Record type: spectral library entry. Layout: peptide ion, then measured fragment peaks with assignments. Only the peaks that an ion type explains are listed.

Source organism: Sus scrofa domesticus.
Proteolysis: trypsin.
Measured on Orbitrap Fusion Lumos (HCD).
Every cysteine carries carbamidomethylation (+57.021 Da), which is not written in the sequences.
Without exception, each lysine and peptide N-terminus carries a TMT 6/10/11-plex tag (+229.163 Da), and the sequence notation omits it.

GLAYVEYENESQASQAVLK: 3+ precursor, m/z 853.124
136.075: 368 <immonium Y>
198.087: 52 <internal-SQ-H2O>
200.102: 47 <internal-QA>
216.097: 215 <internal-SQ>
226.082: 113 <internal-EN-H2O>
230.170: 671 <whole tag>
244.092: 121 <internal-EN>
265.118: 79 <internal-EY-CO>
269.124: 66 <internal-SQA-H2O>
275.102: 38 <internal-EY-H2O>
287.134: 134 <internal-SQA>
287.191: 99 <b1>
293.112: 121 <internal-EY>
358.172: 40 <internal-ASQA>
372.281: 80 <a2>
376.275: 651 <y1>
400.275: 206 <b2>
443.318: 89 <a3>
471.312: 597 <b3>
489.359: 575 <y2>
588.427: 353 <y3>
606.381: 214 <a4>
634.376: 955 <b4>
659.465: 257 <y4>
705.448: 98 <a5>
733.444: 587 <b5>
770.496: 42 <y5-NH3>
787.524: 71 <y5>
834.490: 100 <a6>
862.486: 999 <b6>
874.554: 164 <y6>
945.592: 71 <y7>
997.552: 84 <a7>
1025.549: 255 <b7>
1126.595: 43 <a8>
1154.590: 202 <b8>
1268.632: 52 <b9>
How sure: very high